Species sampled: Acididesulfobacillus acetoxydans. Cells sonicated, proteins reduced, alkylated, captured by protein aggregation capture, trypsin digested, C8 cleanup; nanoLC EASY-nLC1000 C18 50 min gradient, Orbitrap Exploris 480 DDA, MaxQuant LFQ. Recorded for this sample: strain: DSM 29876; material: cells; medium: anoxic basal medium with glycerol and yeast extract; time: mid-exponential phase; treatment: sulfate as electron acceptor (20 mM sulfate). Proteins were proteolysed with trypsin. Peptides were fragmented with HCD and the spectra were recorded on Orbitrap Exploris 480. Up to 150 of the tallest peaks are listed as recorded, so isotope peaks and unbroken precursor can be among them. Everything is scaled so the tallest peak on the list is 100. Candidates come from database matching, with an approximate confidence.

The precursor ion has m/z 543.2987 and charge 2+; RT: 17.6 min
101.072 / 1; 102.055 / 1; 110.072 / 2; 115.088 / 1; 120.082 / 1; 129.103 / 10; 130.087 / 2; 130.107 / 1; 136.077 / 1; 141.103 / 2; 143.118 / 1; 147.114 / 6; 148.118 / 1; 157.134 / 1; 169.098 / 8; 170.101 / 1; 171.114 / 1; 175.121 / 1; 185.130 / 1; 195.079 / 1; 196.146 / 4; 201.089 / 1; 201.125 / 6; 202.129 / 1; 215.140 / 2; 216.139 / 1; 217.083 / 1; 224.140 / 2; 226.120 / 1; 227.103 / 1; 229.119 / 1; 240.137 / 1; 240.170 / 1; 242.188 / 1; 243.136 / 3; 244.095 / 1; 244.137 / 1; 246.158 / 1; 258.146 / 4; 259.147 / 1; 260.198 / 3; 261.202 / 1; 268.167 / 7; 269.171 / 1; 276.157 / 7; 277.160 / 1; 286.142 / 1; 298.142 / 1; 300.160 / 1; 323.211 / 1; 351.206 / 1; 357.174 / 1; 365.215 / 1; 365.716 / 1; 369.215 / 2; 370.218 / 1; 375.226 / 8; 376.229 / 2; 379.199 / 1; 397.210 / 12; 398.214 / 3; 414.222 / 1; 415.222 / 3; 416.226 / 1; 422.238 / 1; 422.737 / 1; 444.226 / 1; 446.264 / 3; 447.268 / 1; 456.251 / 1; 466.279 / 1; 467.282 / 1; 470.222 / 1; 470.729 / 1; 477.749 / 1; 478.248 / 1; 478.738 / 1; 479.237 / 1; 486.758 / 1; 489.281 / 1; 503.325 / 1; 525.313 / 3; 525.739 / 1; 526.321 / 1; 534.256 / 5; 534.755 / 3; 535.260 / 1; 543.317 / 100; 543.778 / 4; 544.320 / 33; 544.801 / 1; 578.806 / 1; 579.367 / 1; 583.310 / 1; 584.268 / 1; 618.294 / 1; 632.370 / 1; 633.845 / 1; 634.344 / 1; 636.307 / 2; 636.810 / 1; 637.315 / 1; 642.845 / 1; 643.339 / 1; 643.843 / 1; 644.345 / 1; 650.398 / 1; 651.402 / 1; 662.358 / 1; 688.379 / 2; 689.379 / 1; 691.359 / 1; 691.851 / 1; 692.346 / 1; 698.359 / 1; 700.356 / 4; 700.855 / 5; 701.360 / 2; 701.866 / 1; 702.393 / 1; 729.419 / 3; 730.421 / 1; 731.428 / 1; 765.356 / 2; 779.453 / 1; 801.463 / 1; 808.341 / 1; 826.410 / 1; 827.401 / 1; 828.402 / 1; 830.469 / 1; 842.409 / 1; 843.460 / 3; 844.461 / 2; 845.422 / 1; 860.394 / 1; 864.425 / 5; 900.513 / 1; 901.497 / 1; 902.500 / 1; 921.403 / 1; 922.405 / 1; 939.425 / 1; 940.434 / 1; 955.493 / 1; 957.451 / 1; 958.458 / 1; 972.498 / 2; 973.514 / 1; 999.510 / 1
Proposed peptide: IENPEKDLK (confident)
Mods: none | Formula: C47H80N12O17 | Monoisotopic mass: 1084.5764 Da | Share of listed intensity explained: 17% | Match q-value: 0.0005 | Protein match: Cytochrome-c3 hydrogenase, gamma subunit (DEACI_4123, A0A8S0X7G8) | Peptide ends: one end was not made by the enzyme
Marked peaks: 102.055 is immonium E, 129.103 is y1-H2O, 130.087 is y1-NH3, 130.107 is y1-H2O 13C, 147.114 is y1, 148.118 is y1 13C, 215.140 is a2, 242.188 is y2-H2O, 243.136 is b2, 244.137 is b2 13C, 260.198 is y2, 261.202 is y2 13C, 357.174 is b3, 365.215 is y6 2+, 365.716 is y6 2+ 13C, 375.226 is y3, 376.229 is y3 13C, 422.238 is y7 2+, 477.749 is y8-H2O 2+, 478.248 is y8-NH3 2+, 486.758 is y8 2+, 503.325 is y4, 583.310 is internal PEKDL, 632.370 is y5, 729.419 is y6, 730.421 is y6 13C, 731.428 is y6 13C2, 826.410 is b7, 843.460 is y7, 844.461 is y7 13C, 955.493 is y8-NH3, 972.498 is y8